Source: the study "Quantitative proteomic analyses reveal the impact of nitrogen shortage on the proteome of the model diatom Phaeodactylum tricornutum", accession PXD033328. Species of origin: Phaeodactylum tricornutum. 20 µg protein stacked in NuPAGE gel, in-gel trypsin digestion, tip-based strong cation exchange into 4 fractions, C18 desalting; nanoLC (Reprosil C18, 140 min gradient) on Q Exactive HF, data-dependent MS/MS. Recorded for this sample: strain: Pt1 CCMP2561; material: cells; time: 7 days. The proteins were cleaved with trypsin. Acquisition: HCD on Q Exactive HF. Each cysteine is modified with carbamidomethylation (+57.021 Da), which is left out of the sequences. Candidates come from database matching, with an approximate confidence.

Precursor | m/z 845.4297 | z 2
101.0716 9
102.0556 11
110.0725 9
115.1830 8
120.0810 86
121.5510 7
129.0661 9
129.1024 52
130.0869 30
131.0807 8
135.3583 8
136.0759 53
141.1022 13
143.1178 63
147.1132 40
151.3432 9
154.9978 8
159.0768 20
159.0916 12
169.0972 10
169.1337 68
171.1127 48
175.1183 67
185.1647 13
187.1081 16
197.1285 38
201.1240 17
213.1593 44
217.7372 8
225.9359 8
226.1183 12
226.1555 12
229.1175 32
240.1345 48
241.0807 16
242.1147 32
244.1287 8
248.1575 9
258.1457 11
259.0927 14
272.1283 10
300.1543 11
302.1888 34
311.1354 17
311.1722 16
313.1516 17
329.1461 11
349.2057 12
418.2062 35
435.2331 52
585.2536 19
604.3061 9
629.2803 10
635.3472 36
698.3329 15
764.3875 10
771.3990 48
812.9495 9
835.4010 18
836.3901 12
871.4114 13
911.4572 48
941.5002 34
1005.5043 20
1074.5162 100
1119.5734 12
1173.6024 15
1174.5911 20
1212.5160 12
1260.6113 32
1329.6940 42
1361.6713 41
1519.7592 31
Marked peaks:
102.06	immonium E
120.08	immonium F
131.08	int(SA-CO)
136.08	immonium Y
143.12	a2
159.08	int(SA)
169.10	int(VS-H2O)
171.11	b2
175.12	y1
187.11	int(VS)
201.12	int(SL)
240.13	b3-H2O
258.15	b3
311.14	int(YF)
311.17	b4-H2O
418.21	y3-NH3
435.23	y3
635.35	y5
764.39	y6
911.46	y7
1074.52	y8
1173.60	y9
1260.61	y10
1361.67	y11
1519.76	y13
First choice: AVSATSVYFESLPYR - confident
Modifications: none | Chemical formula: C78H116N18O24 | Mass error: +2.3 ppm | Share of listed intensity explained: 49% | Bonds covered: 11 of 14 | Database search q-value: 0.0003 | Source protein: Serine hydroxymethyltransferase (PTTT1_LOCUS44092, A0A8J9TKJ8)